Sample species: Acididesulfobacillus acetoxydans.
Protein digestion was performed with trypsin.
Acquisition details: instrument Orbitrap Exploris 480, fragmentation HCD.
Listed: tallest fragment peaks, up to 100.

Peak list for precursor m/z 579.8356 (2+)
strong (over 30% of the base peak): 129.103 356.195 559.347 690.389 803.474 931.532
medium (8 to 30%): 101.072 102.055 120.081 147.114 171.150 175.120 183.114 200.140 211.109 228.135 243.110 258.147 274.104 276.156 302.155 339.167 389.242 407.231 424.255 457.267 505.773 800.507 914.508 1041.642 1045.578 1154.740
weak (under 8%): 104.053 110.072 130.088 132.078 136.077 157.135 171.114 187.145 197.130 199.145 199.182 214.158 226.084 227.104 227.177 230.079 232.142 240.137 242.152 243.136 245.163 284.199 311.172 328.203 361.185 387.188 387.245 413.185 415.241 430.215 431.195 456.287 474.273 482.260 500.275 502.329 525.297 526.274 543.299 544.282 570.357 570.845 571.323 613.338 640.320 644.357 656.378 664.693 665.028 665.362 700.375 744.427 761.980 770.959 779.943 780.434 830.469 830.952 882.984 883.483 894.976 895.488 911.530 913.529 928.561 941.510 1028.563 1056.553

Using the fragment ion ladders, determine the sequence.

The 2+ precursor ion, m/z 579.8356, has neutral mass 1157.657 Da.

Starting from water plus a proton (19.018), the y series reads from the C-terminus:
y1 147.114: +128.096 = K
y2 276.156: +129.042 = E
y3 389.242: +113.086 = L/I
y4 502.329: +113.087 = L/I
y5 559.347: +57.018 = G
y6 690.389: +131.042 = M
y7 803.474: +113.085 = L/I
y8 931.532: +128.058 = Q
y9 1045.578: +114.046 = N
Subtracting the last y ion from MH+: 113.09 = L/I

The b series goes from the N-terminus, and its starting value is a proton (1.007):
b2 228.135: +227.128 = a gap (could be A + R, or L/I + N, or Q + V, in either order)
b3 356.195: +128.060 = Q

Result: LNQIMGLIEK, 1157.648 Da (calculated). These steps cannot tell L from I.

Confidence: confident, 99%
Matched peaks:
| m/z | ion |
|---|---|
| 147.114 | y1 |
| 276.156 | y2 |
| 389.242 | y3 |
| 502.329 | y4 |
| 559.347 | y5 |
| 690.389 | y6 |
| 803.474 | y7 |
| 931.532 | y8 |
| 1045.578 | y9 |
| 228.135 | b2 |
| 356.195 | b3 |
| 129.103 | y1-18 |
| 130.088 | y1-17 |
| 258.147 | y2-18 |
| 913.529 | y8-18 |
| 914.508 | y8-17 |
| 457.267 | y8-18(2+) |
| 211.109 | b2-17 |
| 339.167 | b3-17 |
| 640.320 | b6-17 |
| 200.140 | a2 |
| 328.203 | a3 |
| 571.323 | p-17(2+) |
| 171.114 | int(GL) |
| 199.182 | int(LI-28) |
| 214.158 | int(QI-28) |
| 227.177 | int(LI) |
| 242.152 | int(QI) |
| 243.110 | int(NQ) |
| 243.136 | int(IE) |
| 284.199 | int(GLI) |
| 302.155 | int(IMG) |
| 415.241 | int(IMGL) |
| 430.215 | int(QIMG) |
| 101.072 | Imm-Q |
| 102.055 | Imm-E |
| 104.053 | Imm-M |